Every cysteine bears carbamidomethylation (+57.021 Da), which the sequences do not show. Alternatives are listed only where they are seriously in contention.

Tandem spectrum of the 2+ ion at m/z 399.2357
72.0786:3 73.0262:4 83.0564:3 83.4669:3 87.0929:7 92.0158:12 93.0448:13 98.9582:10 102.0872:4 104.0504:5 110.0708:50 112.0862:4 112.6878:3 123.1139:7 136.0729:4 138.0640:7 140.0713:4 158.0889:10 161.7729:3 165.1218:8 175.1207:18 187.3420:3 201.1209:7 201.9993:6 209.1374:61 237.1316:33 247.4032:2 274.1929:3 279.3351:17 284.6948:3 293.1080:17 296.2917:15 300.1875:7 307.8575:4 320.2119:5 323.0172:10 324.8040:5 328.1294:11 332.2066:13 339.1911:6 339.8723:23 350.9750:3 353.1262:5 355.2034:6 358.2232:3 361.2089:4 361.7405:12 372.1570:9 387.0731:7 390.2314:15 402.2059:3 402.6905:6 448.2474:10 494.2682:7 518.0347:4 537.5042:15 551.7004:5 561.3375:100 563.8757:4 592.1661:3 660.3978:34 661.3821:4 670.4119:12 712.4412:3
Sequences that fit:
1. HVISSVR, 98%
Modified residues: none | Formula: C34H60N12O10 | Theoretical neutral mass: 796.4555 Da | Bond coverage: 4 of 6 | Residues the ladder does not order: S4-V6
Peak annotations: imm(V) (72.0786); imm(H) (110.0708); imm(R-NH3) (112.0862); y1-NH3 (158.0889); y1 (175.1207); int IS (201.1209); a2 (209.1374); b2 (237.1316); int VIS (300.1875); b3-H2O (332.2066); p-H2O²⁺ (390.2314); y4 (448.2474); y5 (561.3375); y6 (660.3978)

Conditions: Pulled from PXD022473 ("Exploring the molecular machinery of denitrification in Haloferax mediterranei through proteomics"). The sample comes from Haloferax mediterranei ATCC 33500. Conditions of this sample: strain: R-4 (ATCC 33500); material: membrane fraction (detergent micelles); genotype: wild type; treatment: anaerobic with 50 mM nitrate (denitrifying); time: 6 days anaerobic incubation; medium: 20% salt water with 0.5% yeast extract; extract: Triton X-100 solubilised membrane proteins; method: reversed-phase peptide LC, positive ESI QTOF, Auto MS/MS. Proteins were proteolysed with trypsin. Tandem mass spectra were obtained by CID.